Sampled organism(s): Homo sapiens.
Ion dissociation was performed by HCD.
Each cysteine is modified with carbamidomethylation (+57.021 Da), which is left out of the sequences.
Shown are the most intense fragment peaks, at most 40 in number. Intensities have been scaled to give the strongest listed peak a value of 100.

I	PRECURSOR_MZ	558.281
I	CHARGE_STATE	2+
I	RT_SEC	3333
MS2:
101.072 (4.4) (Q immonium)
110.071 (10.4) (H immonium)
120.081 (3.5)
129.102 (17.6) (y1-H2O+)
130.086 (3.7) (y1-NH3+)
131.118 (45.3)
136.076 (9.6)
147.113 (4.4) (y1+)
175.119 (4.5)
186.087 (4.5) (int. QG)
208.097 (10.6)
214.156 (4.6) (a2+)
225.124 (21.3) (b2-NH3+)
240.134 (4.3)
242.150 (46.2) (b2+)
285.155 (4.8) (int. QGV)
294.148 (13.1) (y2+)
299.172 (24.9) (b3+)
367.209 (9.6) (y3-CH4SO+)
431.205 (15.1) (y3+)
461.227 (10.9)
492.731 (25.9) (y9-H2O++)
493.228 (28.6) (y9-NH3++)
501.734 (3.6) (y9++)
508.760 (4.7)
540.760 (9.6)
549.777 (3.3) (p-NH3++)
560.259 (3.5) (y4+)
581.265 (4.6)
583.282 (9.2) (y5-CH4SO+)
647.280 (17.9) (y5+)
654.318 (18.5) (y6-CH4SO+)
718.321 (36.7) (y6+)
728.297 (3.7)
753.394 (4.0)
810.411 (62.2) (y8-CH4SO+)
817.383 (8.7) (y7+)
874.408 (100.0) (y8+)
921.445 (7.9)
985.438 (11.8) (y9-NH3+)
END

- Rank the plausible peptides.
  {"IQGVASEHM(ox)K": 0.99}

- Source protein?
  Galectin-4 (LGALS4, P56470), residues 35 to 44.

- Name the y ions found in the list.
  y1, y2, y3, y4, y5, y6, y7, y8 and y9.

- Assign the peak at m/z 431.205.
  The identity of the m/z 431.205 peak is y3+: the last 3 residues (HMK), charge 1+.

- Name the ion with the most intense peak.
  You are looking at y8+ at m/z 874.408, which corresponds to the last 8 residues (GVASEHMK), charge 1+.